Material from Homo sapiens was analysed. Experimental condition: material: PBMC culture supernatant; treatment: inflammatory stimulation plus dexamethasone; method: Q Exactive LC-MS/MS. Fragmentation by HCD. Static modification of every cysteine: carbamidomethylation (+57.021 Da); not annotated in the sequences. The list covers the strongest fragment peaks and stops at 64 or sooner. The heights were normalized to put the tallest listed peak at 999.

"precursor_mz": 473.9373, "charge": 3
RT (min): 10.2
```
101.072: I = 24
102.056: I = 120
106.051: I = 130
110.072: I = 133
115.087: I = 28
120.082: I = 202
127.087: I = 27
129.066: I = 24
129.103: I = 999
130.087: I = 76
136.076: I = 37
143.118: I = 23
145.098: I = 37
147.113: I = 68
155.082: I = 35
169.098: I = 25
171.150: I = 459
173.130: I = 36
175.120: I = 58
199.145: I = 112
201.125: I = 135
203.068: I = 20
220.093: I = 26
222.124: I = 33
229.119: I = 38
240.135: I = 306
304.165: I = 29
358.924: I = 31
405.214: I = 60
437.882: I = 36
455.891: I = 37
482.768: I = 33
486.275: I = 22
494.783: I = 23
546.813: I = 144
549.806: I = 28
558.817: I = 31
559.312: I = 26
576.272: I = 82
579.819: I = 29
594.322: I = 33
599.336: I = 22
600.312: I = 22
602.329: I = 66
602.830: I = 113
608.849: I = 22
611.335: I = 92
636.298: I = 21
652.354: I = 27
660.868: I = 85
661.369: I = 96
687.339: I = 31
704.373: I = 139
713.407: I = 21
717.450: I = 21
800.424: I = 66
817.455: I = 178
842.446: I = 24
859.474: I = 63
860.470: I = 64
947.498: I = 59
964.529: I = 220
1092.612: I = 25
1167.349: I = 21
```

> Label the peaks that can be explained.
102.06 [imm E], 106.05 [y1], 120.08 [imm F], 171.15 [a2], 199.15 [b2], 201.13 [VE-CO internal], 203.07 [y2-NH3], 220.09 [y2], 229.12 [VE internal], 405.21 [EKF internal], 482.77 [y8++], 546.81 [y9++], 576.27 [y5], 602.33 [y10-H2O++], 602.83 [y10-NH3++], 611.34 [y10++], 652.35 [y11-NH3++], 660.87 [y11++], 661.37 [y11++ isotope], 687.34 [y6-NH3], 704.37 [y6], 800.42 [y7-NH3], 817.46 [y7], 947.50 [y8-NH3], 964.53 [y8], 1092.61 [y9]

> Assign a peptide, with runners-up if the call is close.
VVEKFLKRAENS
Reliability: 99%
Other possibilities: -

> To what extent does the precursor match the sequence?
Against the calculated m/z of 473.9367, the error is +1.3 ppm.